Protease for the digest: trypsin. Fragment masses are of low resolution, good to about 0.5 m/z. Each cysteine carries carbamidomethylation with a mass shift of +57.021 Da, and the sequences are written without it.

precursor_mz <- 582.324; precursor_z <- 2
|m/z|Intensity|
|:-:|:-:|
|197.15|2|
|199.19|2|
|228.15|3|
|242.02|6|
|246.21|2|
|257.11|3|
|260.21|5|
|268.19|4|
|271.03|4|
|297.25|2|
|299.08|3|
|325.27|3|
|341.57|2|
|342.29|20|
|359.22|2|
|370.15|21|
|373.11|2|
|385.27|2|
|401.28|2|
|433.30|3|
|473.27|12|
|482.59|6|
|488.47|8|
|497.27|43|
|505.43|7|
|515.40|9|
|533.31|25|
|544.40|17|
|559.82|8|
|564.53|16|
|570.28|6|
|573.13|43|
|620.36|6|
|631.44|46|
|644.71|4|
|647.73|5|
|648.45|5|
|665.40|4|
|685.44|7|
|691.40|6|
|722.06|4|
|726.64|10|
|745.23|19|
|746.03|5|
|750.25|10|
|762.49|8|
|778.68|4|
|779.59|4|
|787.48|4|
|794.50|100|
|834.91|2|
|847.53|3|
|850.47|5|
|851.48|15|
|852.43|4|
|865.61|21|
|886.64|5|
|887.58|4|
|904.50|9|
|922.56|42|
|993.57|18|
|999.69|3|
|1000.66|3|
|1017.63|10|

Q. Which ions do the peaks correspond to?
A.
y2 +LK 260.21
y3 +V 359.22
y4 +N 473.27
y5 +A 544.40
y6 +S 631.44
y7 +Y 794.50
y8 +A 865.61
y8++ 433.30
y9 +G 922.56
y10 +A 993.57
y10++ 497.27
b5 370.15
b6 +Y 533.31
b7 +S 620.36
b8 +A 691.40
b10 +NV 904.50
b11 +L 1017.63
y8-H2O 847.53
b6-H2O 515.40
b9-H2O 787.48
b11-NH3 1000.66
a5 or y3-NH3 342.29
p-H2O++ 573.13

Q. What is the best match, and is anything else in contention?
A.
1. GLAGAYSANVLK: very high, 99%

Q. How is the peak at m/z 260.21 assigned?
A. Assignment for m/z 260.21: y2, i.e. the last 2 residues (LK), charge 1+.

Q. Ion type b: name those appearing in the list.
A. b5, b6, b7, b8, b10 and b11.

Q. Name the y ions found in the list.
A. y2, y3, y4, y5, y6, y7, y8, y9 and y10.

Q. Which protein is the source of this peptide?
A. ATP synthase gamma chain (atpG, A6QIU8), residues 86 to 97.